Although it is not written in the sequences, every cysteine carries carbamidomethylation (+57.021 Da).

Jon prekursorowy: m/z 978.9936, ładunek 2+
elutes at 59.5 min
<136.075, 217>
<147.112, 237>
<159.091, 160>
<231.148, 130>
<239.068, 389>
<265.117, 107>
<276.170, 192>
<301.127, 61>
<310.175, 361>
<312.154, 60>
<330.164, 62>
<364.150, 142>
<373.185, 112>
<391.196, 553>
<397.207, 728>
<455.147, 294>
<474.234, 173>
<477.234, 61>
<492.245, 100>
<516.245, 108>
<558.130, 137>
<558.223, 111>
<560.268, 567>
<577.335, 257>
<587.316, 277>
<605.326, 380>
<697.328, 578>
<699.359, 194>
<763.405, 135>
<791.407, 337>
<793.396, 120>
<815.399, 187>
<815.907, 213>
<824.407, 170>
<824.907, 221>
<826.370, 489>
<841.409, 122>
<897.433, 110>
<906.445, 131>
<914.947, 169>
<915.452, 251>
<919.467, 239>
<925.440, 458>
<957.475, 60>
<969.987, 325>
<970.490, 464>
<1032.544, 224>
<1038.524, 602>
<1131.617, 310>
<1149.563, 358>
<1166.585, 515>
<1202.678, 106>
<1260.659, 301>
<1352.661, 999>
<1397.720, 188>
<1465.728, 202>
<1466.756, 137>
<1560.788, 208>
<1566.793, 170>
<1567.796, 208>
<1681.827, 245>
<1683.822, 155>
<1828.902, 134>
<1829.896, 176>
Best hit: KFDTLWQLVEHYSYK 0.99
Monoisotopic mass: 1955.9781 Da; Precursor error: -2.8 ppm; Explained intensity: 88%; Bonds covered: 14 of 14; Protein match: Tyrosine-protein kinase SYK (SYK, P43405); Location: 233-247; Species: Homo sapiens; Residues whose order the peaks leave open: none
Peaks accounted for: 136.075 (imm. Y), 147.112 (y1+), 159.091 (imm. W), 276.170 (b2+), 301.127 (int(HY)), 310.175 (y2+), 312.154 (int(DTL-H2O)), 330.164 (int(DTL)), 364.150 (int(FDT)), 373.185 (b3-H2O+), 391.196 (b3+), 397.207 (y3+), 474.234 (b4-H2O+), 477.234 (int(FDTL)), 492.245 (b4+), 516.245 (int(DTLW)), 560.268 (y4+), 577.335 (a5+), 587.316 (b5-H2O+), 605.326 (b5+), 697.328 (y5+), 699.359 (b11++), 791.407 (b6+), 815.399 (b13-H2O++), 815.907 (b13-NH3++), 824.407 (b13++), 824.907 (b13++ isotope), 826.370 (y6+), 841.409 (y13++), 897.433 (b14-NH3++), 914.947 (y14++), 915.452 (y14++ isotope), 919.467 (b7+), 925.440 (y7+), 969.987 (precursor-H2O++), 970.490 (precursor-NH3++), 1032.544 (b8+), 1038.524 (y8+), 1131.617 (b9+), 1149.563 (y9-NH3+), 1166.585 (y9+), 1260.659 (b10+), 1352.661 (y10+), 1397.720 (b11+), 1465.728 (y11+), 1560.788 (b12+), 1566.793 (y12+), 1567.796 (y12+ isotope), 1681.827 (y13+), 1828.902 (y14+), 1829.896 (y14+ isotope)

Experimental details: The specimen is from Homo sapiens. Recorded for this sample: extract: in-gel trypsin digest; method: nano-LC-MS/MS, Q Exactive; fraction: gel band A6. Proteolysis was carried out with trypsin. Which fragmentation method? HCD.